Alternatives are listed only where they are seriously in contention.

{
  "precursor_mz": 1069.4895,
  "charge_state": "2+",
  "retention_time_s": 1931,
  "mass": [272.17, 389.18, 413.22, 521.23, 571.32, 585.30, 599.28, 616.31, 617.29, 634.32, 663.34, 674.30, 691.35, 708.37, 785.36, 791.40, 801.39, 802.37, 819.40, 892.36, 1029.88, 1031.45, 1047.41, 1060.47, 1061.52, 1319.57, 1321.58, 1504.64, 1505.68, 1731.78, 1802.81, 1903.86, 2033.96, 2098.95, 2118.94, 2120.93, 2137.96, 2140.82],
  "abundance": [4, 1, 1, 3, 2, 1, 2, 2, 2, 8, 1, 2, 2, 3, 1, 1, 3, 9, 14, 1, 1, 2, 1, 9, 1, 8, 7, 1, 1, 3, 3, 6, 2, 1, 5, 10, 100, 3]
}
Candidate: AYTANLGQPDEEDYDAIPR, probability 99%
Modified residues: none
Molecular formula: C92H136N24O35
Theoretical neutral mass: 2136.9600 Da
Error: +2.1 ppm
Bonds covered: 8 of 18
Source protein: Argininosuccinate synthase (argG, Q8X9M0)
Position in protein: 40-58
Taxon: Escherichia coli
Neutral mass: 2136.964 Da
Annotation: 272.17 -> y_2 | 571.32 -> y_5 | 1319.57 -> y_11 | 1504.64 -> y_13 | 1731.78 -> y_15 | 1802.81 -> y_16 | 1903.86 -> y_17 | 521.23 -> b_5 | 634.32 -> b_6 | 819.40 -> b_8 | 389.18 -> b_4-18 | 616.31 -> b_6-18 | 617.29 -> b_6-17 | 801.39 -> b_8-18 | 802.37 -> b_8-17 | 791.40 -> a_8 | 1060.47 -> precursor-18^2+ | 2137.96 -> precursor

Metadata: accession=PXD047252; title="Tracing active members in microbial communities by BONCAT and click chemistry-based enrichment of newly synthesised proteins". Organisms in this study: Saccharomyces cerevisiae and Escherichia coli str. K-12 substr. W3110. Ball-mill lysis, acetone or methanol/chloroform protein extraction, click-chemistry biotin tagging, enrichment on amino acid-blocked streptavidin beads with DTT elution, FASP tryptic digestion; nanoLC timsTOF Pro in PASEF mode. Sample conditions: extract: newly synthesised protein eluate (amino acid-blocked streptavidin beads). The proteins underwent trypsin digestion. The experiment used Bruker Daltonics timsTOF series as its mass spectrometer.